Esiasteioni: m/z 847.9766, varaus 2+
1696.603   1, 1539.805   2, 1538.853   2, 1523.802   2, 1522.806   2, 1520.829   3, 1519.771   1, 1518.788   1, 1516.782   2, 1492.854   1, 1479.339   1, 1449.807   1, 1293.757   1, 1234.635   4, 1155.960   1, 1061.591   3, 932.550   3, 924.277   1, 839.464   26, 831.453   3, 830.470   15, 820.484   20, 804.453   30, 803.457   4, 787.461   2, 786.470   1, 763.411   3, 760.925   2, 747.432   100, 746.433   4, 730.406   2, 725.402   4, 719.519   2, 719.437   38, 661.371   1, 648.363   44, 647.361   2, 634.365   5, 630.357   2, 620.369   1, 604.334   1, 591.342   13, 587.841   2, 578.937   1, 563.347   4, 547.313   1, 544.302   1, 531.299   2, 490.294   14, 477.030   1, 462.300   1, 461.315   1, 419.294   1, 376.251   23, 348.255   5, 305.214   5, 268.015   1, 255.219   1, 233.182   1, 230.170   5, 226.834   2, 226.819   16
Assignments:
ion	m/z
tag ion	305.214
b1	461.315
b7^2	531.299
b8^2	587.841
y5	634.365
b9^2	661.371
b10^2	725.402
b11^2	760.925
y6	763.411
b5-NH3	786.470
parent-NH3^2	839.464
b6	932.550
b7	1061.591
y11	1234.635
b10	1449.807
b11	1520.829
Match: [+304.2071]-RAALSEELFQAR
Conf.: 90%
Other contenders: none
Modifications: a TMTpro tag on the N-terminus | Elemental formula: C68[13C]7H124N20[15N]2O22 | Intensity explained: 15% | Cleavages seen: 7 of 11 | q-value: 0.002 | Protein: Large ribosomal subunit protein uL29 (rpmC, Q6MJ22) | Protein positions: 18-29 | Species: Bdellovibrio bacteriovorus | Observed mass: 1693.939 Da | Order taken from the database: A2-E6

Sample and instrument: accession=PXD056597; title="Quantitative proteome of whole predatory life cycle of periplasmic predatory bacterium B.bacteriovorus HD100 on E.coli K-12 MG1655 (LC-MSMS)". Sample source (organism): Bdellovibrio bacteriovorus HD100. The sample: strain: HD100 and K-12 MG1655; material: cell pellet; genotype: wild type; medium: Ca/HEPES buffer. Proteolysis was carried out with trypsin. Measured on Orbitrap Fusion Lumos.